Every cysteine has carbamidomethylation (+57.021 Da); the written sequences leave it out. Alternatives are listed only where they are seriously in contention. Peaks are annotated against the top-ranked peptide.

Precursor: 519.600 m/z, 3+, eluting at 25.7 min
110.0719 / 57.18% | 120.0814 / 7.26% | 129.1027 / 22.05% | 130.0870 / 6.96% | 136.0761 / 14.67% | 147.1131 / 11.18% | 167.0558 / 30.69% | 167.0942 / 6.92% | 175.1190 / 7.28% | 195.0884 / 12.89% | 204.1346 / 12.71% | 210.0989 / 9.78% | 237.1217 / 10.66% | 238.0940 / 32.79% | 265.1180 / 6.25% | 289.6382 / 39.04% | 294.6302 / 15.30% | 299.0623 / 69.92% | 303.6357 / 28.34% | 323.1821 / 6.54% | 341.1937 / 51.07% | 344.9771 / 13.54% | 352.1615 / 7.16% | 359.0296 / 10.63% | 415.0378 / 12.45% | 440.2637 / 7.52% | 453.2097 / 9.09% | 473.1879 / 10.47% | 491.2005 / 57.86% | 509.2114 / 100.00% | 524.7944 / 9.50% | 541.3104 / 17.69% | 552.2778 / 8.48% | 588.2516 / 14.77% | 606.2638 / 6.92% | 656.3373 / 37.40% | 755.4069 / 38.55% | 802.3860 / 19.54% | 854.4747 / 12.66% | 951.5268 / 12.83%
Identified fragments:
  147.1131 y1
  204.1346 y2
  341.1937 y3
  440.2637 y4
  541.3104 y5
  656.3373 y6
  755.4069 y7
  854.4747 y8
  951.5268 y9
  524.7944 y10^2+
  238.0940 b2
  509.2114 b5
  606.2638 b6
  303.6357 b6^2+
  352.1615 b7^2+
  802.3860 b8
  129.1027 y1-18
  130.0870 y1-17
  323.1821 y3-18
  491.2005 b5-18
  588.2516 b6-18
  294.6302 b6-18^2+
  210.0989 a2
  167.0942 int. HG-28
  195.0884 int. HG
  453.2097 int. DTVH
  110.0719 imm(H)
Plausible peptides:
1) [Carbamyl]-GHPSSPPVVDTVHGK | 0.99
Mods: carbamylation on the N-terminus
Elemental formula: C67H105N21O22
Intensity explained: 72%
From protein: Liver carboxylesterase 1 (CES1, P23141)
Organism: Homo sapiens
Observed mass: 1555.778 Da

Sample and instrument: This sample is of Homo sapiens origin. Experimental condition: material: liver tissue; method: LC-MS/MS, Q Exactive HF. Fragmentation | HCD.